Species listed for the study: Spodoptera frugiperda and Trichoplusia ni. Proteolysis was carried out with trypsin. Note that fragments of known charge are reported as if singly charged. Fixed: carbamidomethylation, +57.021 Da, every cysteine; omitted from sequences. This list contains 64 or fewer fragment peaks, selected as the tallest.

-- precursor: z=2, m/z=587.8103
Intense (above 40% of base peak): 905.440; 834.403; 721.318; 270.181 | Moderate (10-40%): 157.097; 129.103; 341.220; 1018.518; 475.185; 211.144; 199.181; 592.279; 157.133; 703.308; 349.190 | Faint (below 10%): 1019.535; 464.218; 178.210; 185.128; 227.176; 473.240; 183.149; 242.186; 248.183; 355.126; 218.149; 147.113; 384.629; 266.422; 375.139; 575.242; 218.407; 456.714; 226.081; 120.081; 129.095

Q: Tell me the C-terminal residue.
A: Lysine, K.

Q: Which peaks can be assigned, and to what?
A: {"147.113": "y_1+", "218.149": "y_2+", "349.190": "y_3+", "464.218": "y_4+", "592.279": "y_5+", "721.318": "y_6+", "834.403": "y_7+", "905.440": "y_8+", "1018.518": "y_9+", "157.097": "b_1+", "270.181": "b_2+", "341.220": "b_3+", "575.242": "y_5-NH3+", "703.308": "y_6-H2O+", "129.103": "a_1+", "242.186": "a_2+", "157.133": "IA-CO internal", "185.128": "IA internal"}

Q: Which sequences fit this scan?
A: [Carbamyl]-LIALEQDMAK
Estimated probability: 85%
Not ruled out: other (15%)

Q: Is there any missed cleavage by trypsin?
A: None were missed.

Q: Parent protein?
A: Protein disulfide-isomerase (SFRICE_018487, A0A2H1VU96, Spodoptera frugiperda), residues 315 to 324; it is shared, with other genes numbering 2.

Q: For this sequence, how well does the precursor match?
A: Against the calculated m/z of 587.8105, the error is -0.3 ppm.

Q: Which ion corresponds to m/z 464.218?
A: m/z 464.218, ion y_4+, the last 4 residues (DMAK), charge 1+.